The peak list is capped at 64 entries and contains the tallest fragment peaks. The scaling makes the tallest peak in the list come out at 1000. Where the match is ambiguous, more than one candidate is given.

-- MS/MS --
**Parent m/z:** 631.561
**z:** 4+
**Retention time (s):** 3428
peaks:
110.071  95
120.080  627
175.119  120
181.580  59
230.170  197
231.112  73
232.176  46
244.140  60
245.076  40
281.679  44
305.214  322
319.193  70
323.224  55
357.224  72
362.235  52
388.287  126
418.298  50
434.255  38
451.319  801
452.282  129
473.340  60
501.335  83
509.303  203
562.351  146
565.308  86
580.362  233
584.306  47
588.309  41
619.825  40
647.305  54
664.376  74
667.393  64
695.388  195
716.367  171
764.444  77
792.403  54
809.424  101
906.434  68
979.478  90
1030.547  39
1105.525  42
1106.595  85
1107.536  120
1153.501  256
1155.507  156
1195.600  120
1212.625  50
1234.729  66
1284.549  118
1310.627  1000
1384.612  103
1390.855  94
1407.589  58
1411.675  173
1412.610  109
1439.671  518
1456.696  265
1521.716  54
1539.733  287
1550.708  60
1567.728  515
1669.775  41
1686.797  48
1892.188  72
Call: (+304.21)-FQNDRTEDEQFNDEK(+304.21), probability 0.99
Elemental formula: C95[13C]14H165N25[15N]4O39 | Calculated monoisotopic mass: 2522.2171 Da | Share of listed intensity explained: 57% | Backbone bonds with an ion: 8 of 14 | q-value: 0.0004 | From protein: Calcium-binding protein 39 (Cab39, Q06138) | Protein's organism: Mus musculus
Fragment matches:
immonium F 120.08
internal ED 245.08
y2-H2O²⁺ 281.68
intact tag 305.21
y1 451.32
b1 452.28
y2-H2O 562.35
y2 580.36
b8-NH3²⁺ 647.31
y3 695.39
y4-NH3 792.40
b7 1195.60
b8 1310.63
a9 1411.68
b9 1439.67
a10 1539.73
b10-NH3 1550.71
b10 1567.73

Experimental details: The sample was prepared from Mus musculus. Experimental condition: material: chondrocytes; extract: total protein (unenriched); fraction: 04. The protease here was trypsin. The mass spectrometer used for acquisition was Orbitrap Fusion Lumos.